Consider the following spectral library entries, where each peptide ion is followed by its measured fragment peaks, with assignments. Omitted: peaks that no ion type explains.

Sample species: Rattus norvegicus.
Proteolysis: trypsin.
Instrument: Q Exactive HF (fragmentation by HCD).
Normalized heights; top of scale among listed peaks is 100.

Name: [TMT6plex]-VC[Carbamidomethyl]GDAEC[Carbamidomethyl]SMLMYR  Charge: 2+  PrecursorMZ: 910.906
104.053	20	immonium M
136.076	17	immonium Y
158.092	8	y1-NH3
175.119	60	y1
230.170	100	cleaved tag
301.244	44	a1
321.156	24	y2-NH3
329.239	74	b1
338.184	11	y2
452.200	14	y3-NH3
469.225	10	y3
489.270	24	b2
582.305	9	y4
661.318	76	b4
732.348	12	b5
800.378	9	y6
861.397	24	b6
901.899	14	precursor-H2O++
902.390	26	precursor-NH3++
960.412	19	y7
1090.459	16	b8-H2O
1108.456	17	b8
1160.492	59	y9
1239.506	19	b9
1332.547	14	y11
1352.575	18	b10
1483.617	13	b11
1492.569	40	y12
1646.689	8	b12
Match probability: 0.99

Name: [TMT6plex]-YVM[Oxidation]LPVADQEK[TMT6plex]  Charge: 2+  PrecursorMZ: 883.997
230.171	28	cleaved tag
365.239	5	a1
376.276	15	y1
393.234	13	b1
464.309	7	a2
492.303	11	b2
505.319	3	y2
575.340	7	b3-CH4SO
633.376	19	y3
639.338	8	b3
688.425	10	b4-CH4SO
724.431	3	a4
748.410	4	y4
752.423	8	b4
819.441	5	y5
851.995	100	precursor-CH4SO++
1015.564	21	y7
1070.605	4	b8-CH4SO
1128.645	4	y8
1134.608	5	b8
1211.686	5	y9-CH4SO
1275.683	2	y9
1310.752	3	y10-CH4SO
Match probability: 0.99

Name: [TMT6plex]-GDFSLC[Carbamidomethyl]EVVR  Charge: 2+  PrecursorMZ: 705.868
102.055	16	immonium E
120.081	40	immonium F
175.119	96	y1
230.171	100	cleaved tag
257.161	12	y2-NH3
287.192	13	b1
373.256	24	y3
402.218	52	b2
636.323	17	b4
696.855	10	precursor-H2O++
749.404	27	b5
909.431	13	b6
1009.520	35	y8
1038.478	44	b7
1137.542	23	b8
1236.600	20	b9
Match probability: 0.99